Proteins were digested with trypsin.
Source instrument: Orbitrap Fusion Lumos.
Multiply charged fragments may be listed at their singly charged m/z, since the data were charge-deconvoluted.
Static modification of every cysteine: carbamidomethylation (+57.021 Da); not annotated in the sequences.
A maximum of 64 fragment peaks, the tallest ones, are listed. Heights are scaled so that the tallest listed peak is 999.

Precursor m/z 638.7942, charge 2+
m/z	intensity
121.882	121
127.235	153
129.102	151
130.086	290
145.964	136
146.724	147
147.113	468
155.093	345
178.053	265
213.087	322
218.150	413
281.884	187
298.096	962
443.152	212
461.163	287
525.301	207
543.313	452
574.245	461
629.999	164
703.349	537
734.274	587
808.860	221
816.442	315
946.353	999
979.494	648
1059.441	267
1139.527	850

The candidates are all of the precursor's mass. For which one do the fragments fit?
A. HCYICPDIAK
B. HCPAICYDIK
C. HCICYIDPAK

Candidate A: HCYICPDIAK. Matched b and y ions by option: 12 for A, 4 for B and 8 for C.

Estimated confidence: 99%
Peak annotations:
129.102: y1-H2O
130.086: y1-NH3
147.113: y1
213.087: int PD
218.150: y2
298.096: b2
443.152: b3-H2O
461.163: b3
525.301: y5-H2O
543.313: y5
574.245: b4
703.349: y6
734.274: b5
946.353: b7
979.494: y8
1059.441: b8
1139.527: y9